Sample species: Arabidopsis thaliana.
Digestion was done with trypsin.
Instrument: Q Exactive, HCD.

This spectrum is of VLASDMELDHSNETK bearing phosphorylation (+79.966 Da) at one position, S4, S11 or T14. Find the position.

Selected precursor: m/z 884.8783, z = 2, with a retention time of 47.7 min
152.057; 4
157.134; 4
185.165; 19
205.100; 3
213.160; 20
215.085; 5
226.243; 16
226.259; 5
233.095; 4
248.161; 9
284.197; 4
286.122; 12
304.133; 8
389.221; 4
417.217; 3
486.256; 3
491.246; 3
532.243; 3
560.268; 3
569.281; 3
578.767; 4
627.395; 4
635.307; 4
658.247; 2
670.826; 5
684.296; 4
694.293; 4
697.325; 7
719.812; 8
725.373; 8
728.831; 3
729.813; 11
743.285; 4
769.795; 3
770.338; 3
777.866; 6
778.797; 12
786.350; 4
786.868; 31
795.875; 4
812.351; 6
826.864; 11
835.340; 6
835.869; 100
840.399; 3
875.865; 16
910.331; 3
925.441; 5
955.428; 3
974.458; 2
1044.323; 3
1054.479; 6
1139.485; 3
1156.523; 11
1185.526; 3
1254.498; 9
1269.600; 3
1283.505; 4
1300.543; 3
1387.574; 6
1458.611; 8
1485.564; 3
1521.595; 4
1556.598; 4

The modification is assigned to S11: VLASDMELDHS[Phospho]NETK. Putting the modification on S11 matches y2 at 248.161, y4 at 491.246 and b13 at 1521.595; putting it on T14 does not. Supporting ion data: b5 at 486.256, y7 at 910.331 and y10 at 1283.505. Fit: S11, not S4.

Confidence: 99%
Fragment annotation:
185.165  a2
213.160  b2
248.161  y2
284.197  b3
486.256  b5
491.246  y4
560.268  y5-H3PO4
658.247  y5
694.293  y12-H3PO4 2+
697.325  y6-H3PO4
729.813  y13-H3PO4 2+
743.285  y12 2+
769.795  y13-H2O 2+
778.797  y13 2+
786.350  y14-H3PO4 2+
812.351  y7-H3PO4
835.340  y14 2+
875.865  precursor-H2O 2+
910.331  y7
925.441  y8-H3PO4
974.458  b9
1054.479  y9-H3PO4
1185.526  y10-H3PO4
1283.505  y10
1300.543  y11-H3PO4
1387.574  y12-H3PO4
1458.611  y13-H3PO4
1485.564  y12
1521.595  b13
1556.598  y13